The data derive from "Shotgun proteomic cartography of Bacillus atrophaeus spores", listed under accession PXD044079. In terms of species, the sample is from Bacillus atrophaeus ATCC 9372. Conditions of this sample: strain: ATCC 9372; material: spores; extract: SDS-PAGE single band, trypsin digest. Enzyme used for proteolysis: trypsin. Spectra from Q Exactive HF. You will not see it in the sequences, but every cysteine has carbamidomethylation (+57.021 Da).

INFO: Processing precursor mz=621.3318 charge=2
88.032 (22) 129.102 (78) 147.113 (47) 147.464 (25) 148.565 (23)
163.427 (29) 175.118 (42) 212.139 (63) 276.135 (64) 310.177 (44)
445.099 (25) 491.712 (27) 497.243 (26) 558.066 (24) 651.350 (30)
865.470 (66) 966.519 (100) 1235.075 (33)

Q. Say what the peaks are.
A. 129.102 (y1-H2O), 147.113 (y1), 212.139 (b2-CH4SO), 276.135 (b2), 310.177 (y2), 651.350 (y5), 865.470 (y7), 966.519 (y8)

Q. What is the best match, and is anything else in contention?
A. M[Oxidation]KTTINQVYK
ID confidence: confident
Lower-ranked matches: none

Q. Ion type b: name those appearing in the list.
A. b2.

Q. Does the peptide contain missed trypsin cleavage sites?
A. It contains 1, located after K2.